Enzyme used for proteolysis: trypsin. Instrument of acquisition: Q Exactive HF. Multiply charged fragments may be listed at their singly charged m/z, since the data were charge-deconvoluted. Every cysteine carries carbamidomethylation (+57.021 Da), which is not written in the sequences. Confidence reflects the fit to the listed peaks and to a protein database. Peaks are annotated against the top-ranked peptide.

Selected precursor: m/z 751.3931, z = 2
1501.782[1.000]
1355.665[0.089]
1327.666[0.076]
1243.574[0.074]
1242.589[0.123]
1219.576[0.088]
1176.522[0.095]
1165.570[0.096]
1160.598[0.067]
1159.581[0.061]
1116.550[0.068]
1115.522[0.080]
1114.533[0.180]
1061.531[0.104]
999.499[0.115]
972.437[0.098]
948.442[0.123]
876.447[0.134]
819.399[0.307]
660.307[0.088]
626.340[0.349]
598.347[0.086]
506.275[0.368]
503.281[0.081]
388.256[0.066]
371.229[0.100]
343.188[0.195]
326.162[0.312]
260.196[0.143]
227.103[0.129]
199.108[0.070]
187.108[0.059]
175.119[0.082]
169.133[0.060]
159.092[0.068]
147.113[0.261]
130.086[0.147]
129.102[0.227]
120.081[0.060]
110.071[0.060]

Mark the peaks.
y1 at 147.113; y2 at 260.196; y3 at 388.256; y4 at 503.281; y7 at 876.447; y10 at 1159.581; b2 at 343.188; b5 at 626.340; b8 at 999.499; b9 at 1114.533; b10 at 1242.589; b11 at 1355.665; y1-H2O at 129.102; y1-NH3 at 130.086; y3-NH3 at 371.229; b2-NH3 at 326.162; a5 at 598.347; parent at 1501.782; SV internal at 187.108; immonium F at 120.081; immonium W at 159.092

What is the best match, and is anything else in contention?
WRPSVPFEDQLK
Certainty: very high

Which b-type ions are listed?
b2, b5, b8, b9, b10 and b11.

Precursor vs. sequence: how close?
That is an error of -0.6 ppm, since the calculated m/z is 751.3935.

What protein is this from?
NADP-dependent oxidoreductase domain-containing protein (LOC100830287, I1GQB3), residues 200 to 211.

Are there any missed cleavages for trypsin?
No site was missed.